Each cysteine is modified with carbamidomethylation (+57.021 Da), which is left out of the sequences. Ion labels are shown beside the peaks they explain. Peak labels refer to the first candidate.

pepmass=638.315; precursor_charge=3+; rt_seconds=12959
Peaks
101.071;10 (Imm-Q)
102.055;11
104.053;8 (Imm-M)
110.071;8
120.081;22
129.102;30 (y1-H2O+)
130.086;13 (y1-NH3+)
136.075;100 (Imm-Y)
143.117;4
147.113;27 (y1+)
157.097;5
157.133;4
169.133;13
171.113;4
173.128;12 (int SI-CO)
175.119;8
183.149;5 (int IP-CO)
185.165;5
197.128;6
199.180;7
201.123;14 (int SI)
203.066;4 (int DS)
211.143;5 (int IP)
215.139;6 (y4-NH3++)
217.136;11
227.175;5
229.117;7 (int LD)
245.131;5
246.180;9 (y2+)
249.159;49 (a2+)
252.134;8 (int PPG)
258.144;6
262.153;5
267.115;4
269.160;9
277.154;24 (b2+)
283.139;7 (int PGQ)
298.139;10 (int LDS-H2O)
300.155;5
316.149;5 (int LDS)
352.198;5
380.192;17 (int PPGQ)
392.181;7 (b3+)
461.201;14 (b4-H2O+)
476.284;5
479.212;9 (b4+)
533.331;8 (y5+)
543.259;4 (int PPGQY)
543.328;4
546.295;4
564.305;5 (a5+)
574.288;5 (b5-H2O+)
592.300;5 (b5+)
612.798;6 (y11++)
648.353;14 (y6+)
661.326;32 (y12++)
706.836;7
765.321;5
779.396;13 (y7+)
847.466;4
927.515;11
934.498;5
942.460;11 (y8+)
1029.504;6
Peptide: YLDSIPPGQYMDSSLVK
ID confidence: 99%
Modifications: none; Chemical formula: C86H133N19O28S; Source protein: Cyclin-dependent kinase 1 (CDK1, P06493); Residues whose order the peaks leave open: Y1-L2, P7-Q9, S13-L15

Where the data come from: The sample was taken from Homo sapiens. Conditions of this sample: material: cell line; strain: TYKNUCP. Digest: trypsin. MS/MS fragmentation: HCD.